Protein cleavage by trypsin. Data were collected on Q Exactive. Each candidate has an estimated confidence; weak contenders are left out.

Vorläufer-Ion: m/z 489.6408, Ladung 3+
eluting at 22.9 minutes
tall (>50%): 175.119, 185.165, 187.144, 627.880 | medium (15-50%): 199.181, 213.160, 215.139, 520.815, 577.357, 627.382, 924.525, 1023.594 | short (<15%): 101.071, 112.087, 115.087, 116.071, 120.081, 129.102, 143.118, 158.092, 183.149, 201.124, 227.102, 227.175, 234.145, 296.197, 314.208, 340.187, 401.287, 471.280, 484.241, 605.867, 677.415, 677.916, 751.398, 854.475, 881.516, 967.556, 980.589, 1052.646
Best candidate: IVTIVGTRPEIIR
Match probability: 99%
Mods: none
Calculated monoisotopic mass: 1465.8980 Da
Mass error: +1.7 ppm
Intensity explained: 83%
Bond coverage: 8 of 12
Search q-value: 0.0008
Measured neutral mass: 1465.901 Da
Order not shown by the fragments: G6-R8, P9-E10
Marked peaks: immonium R-NH3 = 112.087, y1-NH3 = 158.092, y1 = 175.119, a2 = 185.165, int TI-CO = 187.144, int II-CO = 199.181, int VT = 201.124, b2 = 213.160, int TI = 215.139, int PE = 227.102, int II = 227.175, b3-H2O = 296.197, b3 = 314.208, int PEI = 340.187, y3 = 401.287, y8 2+ = 471.280, y9 2+ = 520.815, y10 2+ = 577.357, y5 = 627.382, y11 2+ = 627.880, y12 2+ = 677.415, y12 2+ isotope = 677.916, y8-NH3 = 924.525, y9-NH3 = 1023.594